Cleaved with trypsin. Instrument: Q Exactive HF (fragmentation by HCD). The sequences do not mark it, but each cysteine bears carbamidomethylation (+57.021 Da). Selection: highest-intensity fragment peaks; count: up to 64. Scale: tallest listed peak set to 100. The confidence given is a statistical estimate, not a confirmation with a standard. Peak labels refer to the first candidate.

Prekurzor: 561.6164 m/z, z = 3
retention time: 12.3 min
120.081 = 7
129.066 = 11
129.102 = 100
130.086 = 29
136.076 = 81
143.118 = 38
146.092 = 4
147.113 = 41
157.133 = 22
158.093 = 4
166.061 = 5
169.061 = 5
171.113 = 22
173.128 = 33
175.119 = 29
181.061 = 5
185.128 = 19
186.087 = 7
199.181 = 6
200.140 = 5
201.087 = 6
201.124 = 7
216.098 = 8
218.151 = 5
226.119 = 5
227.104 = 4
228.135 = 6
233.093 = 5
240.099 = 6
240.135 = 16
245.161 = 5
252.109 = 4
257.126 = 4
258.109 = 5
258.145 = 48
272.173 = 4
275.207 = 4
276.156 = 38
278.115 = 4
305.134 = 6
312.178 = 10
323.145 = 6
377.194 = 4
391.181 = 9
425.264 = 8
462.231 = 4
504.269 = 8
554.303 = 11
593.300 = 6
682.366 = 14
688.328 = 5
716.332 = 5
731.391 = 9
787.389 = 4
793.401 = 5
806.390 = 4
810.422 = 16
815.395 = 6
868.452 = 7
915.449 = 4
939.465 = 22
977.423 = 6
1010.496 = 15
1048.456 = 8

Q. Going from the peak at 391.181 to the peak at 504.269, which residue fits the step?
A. Difference 113.088, in line with leucine or isoleucine (L/I) (residue mass 113.084).

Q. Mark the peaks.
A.
m/z 129.102: y1-H2O
m/z 258.145: y2-H2O
m/z 147.113: y1
m/z 276.156: y2
m/z 143.118: a2
m/z 130.086: y1-NH3
m/z 171.113: b2
m/z 731.391: y6
m/z 391.181: y3
m/z 504.269: y4
m/z 868.452: y7
m/z 323.145: int. GQH
m/z 228.135: b3
m/z 815.395: b8
m/z 200.140: a3
m/z 257.126: int. AGQ

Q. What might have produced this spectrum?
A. {"VAGQHGQHHNLLDEK": "99%"}

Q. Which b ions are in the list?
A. b2, b3 and b8.